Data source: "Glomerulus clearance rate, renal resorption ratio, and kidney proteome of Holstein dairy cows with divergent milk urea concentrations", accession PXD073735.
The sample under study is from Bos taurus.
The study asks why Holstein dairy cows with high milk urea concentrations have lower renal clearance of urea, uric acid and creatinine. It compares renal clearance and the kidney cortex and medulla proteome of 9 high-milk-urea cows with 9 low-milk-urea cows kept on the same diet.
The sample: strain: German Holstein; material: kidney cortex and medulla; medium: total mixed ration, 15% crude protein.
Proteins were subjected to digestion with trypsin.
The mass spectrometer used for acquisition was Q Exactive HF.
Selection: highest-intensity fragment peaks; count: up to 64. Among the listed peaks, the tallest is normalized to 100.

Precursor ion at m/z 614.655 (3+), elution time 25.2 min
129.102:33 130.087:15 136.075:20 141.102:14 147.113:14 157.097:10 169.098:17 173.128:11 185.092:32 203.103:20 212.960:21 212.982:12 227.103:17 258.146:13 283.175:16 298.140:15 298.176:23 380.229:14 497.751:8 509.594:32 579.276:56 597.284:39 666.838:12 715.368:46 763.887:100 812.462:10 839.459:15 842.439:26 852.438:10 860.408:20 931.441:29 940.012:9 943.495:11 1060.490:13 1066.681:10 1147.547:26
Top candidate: TTIPPGKPTTQESEVEK
Match confidence: fairly high, 90%
Modified residues: none
Share of listed intensity explained: 54%
Bonds covered: 6 of 16
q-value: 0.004
Measured neutral mass: 1840.943 Da
Order taken from the database: G6-K7, P8-E16
Identified fragments: 129.102 = y1-H2O; 130.087 = y1-NH3; 147.113 = y1; 185.092 = b2-H2O; 203.103 = b2; 258.146 = y2-H2O; 283.175 = internal PGK; 298.176 = b3-H2O; 380.229 = internal PPGK; 509.594 = y14^3+; 666.838 = y12^2+; 715.368 = y13^2+; 763.887 = y14^2+; 931.441 = y8-H2O; 1147.547 = y10